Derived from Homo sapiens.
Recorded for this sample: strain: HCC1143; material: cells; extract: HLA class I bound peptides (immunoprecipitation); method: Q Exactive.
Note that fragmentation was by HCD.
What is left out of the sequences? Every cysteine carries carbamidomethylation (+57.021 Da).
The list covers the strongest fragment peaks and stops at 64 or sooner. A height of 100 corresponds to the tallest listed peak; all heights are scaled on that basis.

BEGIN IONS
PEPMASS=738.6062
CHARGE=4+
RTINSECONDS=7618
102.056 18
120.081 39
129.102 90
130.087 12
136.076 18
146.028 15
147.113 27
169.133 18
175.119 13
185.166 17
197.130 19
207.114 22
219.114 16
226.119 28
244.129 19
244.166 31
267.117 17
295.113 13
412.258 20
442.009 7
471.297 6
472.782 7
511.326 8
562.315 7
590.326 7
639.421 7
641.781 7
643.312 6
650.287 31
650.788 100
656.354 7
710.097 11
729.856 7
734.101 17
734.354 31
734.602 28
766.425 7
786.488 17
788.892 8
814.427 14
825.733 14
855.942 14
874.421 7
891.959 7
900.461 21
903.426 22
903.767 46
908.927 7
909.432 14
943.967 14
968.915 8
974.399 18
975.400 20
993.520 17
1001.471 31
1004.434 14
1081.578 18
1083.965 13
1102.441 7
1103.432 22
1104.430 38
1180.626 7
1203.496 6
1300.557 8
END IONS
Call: DKSFDDEESVDGNRPSSAASAFKVPAPK (0.90)
Mods: none
Calculated monoisotopic mass: 2950.3945 Da
Explained intensity: 46%
From protein: CLIP-associating protein 2 (CLASP2, O75122)
Taxon: Homo sapiens
Order not shown by the fragments: D1-K2, F4-E8, S9-V10, G12-A18, S20-A21, P25-A26
Assignments: y1-18 at 129.102 | b26(3+)+i at 903.767 | imm(F) at 120.081 | y2 at 244.166 | parent-17(4+) at 734.354 | parent-17(4+)+i at 734.602 | b2-18 at 226.119 | y1 at 147.113 | b26(3+) at 903.426 | y18(2+) at 900.461 | y4 at 412.258 | b2 at 244.129 | imm(E) at 102.056 | parent-18(4+) at 734.101 | y7 at 786.488 | y20(2+) at 993.520 | b19(2+) at 1004.434 | y1-17 at 130.087 | y5 at 511.326 | b18(2+) at 968.915 | y9(2+) at 472.782 | y18-17(2+) at 891.959 | y17(3+) at 562.315 | y25(3+) at 874.421 | y6 at 639.421